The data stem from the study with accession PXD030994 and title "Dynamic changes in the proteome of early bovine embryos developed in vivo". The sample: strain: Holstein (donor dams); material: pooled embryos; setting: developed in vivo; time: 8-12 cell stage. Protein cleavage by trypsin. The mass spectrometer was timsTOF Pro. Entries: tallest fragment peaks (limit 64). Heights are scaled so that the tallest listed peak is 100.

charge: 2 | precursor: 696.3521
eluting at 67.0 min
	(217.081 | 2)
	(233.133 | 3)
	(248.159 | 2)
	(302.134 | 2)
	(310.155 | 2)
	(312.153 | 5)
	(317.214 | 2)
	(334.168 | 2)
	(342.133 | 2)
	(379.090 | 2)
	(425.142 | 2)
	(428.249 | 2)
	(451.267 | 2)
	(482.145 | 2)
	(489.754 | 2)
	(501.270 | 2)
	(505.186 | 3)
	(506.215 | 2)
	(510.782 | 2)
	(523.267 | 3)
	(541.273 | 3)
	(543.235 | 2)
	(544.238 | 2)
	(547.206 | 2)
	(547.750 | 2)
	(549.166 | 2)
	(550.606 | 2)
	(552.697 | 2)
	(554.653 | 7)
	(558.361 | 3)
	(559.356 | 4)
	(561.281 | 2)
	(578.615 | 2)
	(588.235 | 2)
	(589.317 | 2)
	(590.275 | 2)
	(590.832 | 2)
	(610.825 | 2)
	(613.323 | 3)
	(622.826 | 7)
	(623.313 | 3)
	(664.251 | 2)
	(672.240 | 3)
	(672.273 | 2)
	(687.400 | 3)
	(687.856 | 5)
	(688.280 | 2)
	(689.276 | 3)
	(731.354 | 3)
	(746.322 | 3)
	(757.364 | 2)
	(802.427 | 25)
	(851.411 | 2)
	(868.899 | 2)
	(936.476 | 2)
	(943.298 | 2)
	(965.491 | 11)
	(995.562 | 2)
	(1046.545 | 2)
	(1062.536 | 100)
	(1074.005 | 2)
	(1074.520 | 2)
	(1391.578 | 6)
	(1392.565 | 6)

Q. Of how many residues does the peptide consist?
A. Number of residues: 12.

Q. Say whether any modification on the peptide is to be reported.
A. No, none.

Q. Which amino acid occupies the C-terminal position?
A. Lysine, written K.

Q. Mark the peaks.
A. 317.214 is y3; 558.361 is y5; 687.400 is y6; 802.427 is y7; 965.491 is y8; 1062.536 is y9; 217.081 is b2; 590.275 is b5; 428.249 is y4-NH3; 523.267 is y9-NH3^2; 312.153 is b3-H2O

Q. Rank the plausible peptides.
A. DTLPYDELQGLK (prob. 99%)

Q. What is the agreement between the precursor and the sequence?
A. Calculation gives m/z 696.3563, hence an error of -6.0 ppm.

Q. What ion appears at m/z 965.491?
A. The peak at m/z 965.491 is the ion y8, which here means the last 8 residues (YDELQGLK), charge 1+.